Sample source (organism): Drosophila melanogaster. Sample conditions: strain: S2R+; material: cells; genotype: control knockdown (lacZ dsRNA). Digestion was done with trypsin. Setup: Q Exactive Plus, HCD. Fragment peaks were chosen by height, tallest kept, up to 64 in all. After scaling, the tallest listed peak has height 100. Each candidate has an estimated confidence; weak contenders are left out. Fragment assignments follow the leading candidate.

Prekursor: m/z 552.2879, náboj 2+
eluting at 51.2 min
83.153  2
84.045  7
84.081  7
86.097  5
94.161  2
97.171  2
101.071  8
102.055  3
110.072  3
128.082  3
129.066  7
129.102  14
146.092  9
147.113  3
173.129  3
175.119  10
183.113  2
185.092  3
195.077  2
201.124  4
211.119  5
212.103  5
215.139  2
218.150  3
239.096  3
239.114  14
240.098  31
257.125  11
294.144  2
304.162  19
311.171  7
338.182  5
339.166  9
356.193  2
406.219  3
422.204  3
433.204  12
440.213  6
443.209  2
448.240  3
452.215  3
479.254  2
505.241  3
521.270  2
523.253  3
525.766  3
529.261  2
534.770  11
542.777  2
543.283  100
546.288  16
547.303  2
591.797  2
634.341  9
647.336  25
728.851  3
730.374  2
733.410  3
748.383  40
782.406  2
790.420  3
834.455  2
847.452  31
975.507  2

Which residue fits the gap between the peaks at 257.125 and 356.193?
Subtraction gives 99.068, which matches the residue mass of valine (V) (99.068).

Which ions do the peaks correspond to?
175.119 [y1 +R], 304.162 [y2 +E], 433.204 [y3 +E], 546.288 [y4 +L], 647.336 [y5 +T], 748.383 [y6 +T], 847.452 [y7 +V], 975.507 [y8 +Q], 257.125 [b2 +QQ], 356.193 [b3 +V], 529.261 [y4-NH3], 730.374 [y6-H2O], 479.254 [y8-H2O++], 239.114 [b2-H2O], 240.098 [b2-NH3], 338.182 [b3-H2O], 339.166 [b3-NH3], 440.213 [b4-NH3], 782.406 [b7-H2O], 101.071 [a1], 543.283 [p-H2O++], 173.129 [int(VT-CO)], 183.113 [int(VT-H2O)], 201.124 [int(VT)], 215.139 [int(TL)], 84.045 [E-H2O immonium], 86.097 [L/I immonium], 102.055 [E immonium]

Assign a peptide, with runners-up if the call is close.
QQVTTLEER
Estimated confidence: 0.99